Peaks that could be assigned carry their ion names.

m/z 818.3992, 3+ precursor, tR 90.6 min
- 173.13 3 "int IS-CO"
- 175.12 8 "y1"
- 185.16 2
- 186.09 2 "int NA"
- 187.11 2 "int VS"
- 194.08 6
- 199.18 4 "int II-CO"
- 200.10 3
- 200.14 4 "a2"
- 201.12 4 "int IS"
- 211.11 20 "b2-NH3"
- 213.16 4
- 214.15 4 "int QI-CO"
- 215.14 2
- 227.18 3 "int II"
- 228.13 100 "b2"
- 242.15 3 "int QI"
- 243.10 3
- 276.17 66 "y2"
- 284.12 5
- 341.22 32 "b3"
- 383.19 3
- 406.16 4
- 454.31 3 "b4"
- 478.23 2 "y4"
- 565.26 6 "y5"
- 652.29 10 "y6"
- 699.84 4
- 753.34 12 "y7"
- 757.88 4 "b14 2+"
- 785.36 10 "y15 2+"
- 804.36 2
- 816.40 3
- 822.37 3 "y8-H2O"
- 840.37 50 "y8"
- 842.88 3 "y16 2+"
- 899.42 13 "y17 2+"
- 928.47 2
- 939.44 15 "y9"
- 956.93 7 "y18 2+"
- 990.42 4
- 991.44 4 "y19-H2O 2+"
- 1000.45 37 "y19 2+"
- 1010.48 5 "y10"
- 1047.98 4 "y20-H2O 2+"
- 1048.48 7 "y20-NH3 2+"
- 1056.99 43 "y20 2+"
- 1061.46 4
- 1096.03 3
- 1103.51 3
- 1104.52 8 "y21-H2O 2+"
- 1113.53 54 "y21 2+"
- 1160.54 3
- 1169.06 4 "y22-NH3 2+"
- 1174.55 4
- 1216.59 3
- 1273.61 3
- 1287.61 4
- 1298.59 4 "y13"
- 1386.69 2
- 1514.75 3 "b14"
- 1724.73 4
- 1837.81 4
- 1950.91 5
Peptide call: VQIISDLDRDSSNAVSTSSSDTR [very high, 99%]
Modifications: none
Formula: C97H165N31O43
Calculated mass: 2452.1678 Da
Explained intensity: 86%
Bond coverage: 17 of 22
Protein: EGF-like domain-containing protein (kola-5, Q9XUF9)
Protein positions: 1405-1427
Residues the ladder does not order: V1-Q2, R9-D10, S11-N13, S20-D21

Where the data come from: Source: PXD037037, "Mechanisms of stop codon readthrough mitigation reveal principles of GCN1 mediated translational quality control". Species in the dataset: Caenorhabditis elegans and Homo sapiens. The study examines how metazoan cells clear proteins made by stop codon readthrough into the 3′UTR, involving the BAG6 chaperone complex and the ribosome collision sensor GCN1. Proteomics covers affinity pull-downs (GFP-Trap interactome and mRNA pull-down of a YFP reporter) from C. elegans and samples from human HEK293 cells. Protein cleavage by trypsin. Fragmentation: HCD; instrument: Q Exactive HF.